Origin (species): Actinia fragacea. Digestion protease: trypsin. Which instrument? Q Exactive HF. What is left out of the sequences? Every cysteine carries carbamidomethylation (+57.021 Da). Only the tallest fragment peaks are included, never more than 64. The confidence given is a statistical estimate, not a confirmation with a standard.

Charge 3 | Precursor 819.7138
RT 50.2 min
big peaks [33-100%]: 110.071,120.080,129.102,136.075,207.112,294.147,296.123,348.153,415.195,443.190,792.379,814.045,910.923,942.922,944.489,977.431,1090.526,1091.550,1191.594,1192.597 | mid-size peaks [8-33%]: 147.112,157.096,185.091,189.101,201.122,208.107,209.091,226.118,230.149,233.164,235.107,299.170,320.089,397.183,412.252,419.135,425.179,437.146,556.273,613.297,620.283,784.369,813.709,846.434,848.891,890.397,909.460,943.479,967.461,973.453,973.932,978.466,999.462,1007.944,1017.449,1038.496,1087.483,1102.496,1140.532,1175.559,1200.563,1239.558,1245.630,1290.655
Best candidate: QPSFLGMESAGIHETTYNSIM(ox)K (confidence 0.90)
PTMs: oxidation on M21 | Chemical formula: C106H165N27O36S2 | Error: -6.4 ppm | Explained intensity: 64% | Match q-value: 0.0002 | Cleavage: one end was not made by the enzyme | Residues whose order the peaks leave open: Q1-P2, S3-F4, G6-M7, A10-I12, T15-I20
Matched peaks: 110.071 imm H; 120.080 imm F; 129.102 y1-H2O+; 136.075 imm Y; 147.112 y1+; 157.096 int PS-CO; 185.091 int PS; 201.122 int SI; 207.112 int SF-CO; 208.107 b2-H2O+; 209.091 b2-NH3+; 226.118 b2+; 230.149 y2-CH4SO+; 235.107 int SF; 294.147 y2+; 296.123 b3-NH3+; 443.190 b4-NH3+; 556.273 b5-NH3+; 613.297 b6-NH3+; 620.283 y10++; 784.369 y14++; 813.709 precursor-H2O+++; 814.045 precursor-NH3+++; 848.891 y15++; 890.397 b8+; 909.460 y8-CH4SO+; 910.923 y17-CH4SO++; 942.922 y17++; 967.461 y18-CH4SO++; 973.453 y8+; 973.932 b18-NH3++; 977.431 b9+; 999.462 y18++; 1017.449 b19-NH3++; 1038.496 y9-CH4SO+; 1087.483 b11-H2O+; 1102.496 y9+; 1175.559 y10-CH4SO+; 1200.563 b12-H2O+; 1239.558 y10+